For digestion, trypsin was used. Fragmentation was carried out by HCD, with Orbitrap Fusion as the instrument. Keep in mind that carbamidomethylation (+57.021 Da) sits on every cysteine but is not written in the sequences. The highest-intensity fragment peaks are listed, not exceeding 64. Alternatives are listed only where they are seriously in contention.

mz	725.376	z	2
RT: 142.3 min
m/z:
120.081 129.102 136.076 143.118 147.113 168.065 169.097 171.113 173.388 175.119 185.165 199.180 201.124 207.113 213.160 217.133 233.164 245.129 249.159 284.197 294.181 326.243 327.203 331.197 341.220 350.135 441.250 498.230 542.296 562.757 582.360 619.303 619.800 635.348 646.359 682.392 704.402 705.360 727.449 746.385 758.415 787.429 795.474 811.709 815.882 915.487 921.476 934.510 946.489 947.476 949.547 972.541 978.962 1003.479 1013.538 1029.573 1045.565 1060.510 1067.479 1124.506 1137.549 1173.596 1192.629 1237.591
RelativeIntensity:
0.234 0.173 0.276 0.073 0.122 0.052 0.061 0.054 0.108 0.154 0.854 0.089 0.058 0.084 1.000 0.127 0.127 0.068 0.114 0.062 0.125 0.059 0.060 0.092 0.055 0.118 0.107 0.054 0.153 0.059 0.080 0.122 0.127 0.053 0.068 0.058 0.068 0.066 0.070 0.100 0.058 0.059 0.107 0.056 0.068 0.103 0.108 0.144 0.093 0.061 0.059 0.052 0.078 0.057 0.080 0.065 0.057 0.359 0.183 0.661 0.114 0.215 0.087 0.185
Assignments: 147.113 is y1, 294.181 is y2, 441.250 is y3, 542.296 is y4, 705.360 is y5, 1067.479 is y9, 1124.506 is y10, 562.757 is y10²⁺, 1237.591 is y11, 619.303 is y11²⁺, 213.160 is b2, 326.243 is b3, 129.102 is y1-H2O, 1060.510 is y10-CH4SO, 1173.596 is y11-CH4SO, 185.165 is a2, 143.118 is int. IG-CO, 171.113 is int. IG, 284.197 is int. LIG, 341.220 is int. LIGG, 120.081 is immonium F, 136.076 is immonium Y, 619.800 is y11²⁺ isotope
Possible peptides:
1. VLIGGGM(ox)TYTFFK - confident
Mods: oxidation on M7
Theoretical neutral mass: 1448.7374 Da
Matched intensity: 61%
Cleavages seen: 8 of 12
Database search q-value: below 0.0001
Precursor neutral mass: 1448.737 Da
Residues the ladder does not order: V1-L2, G5-T8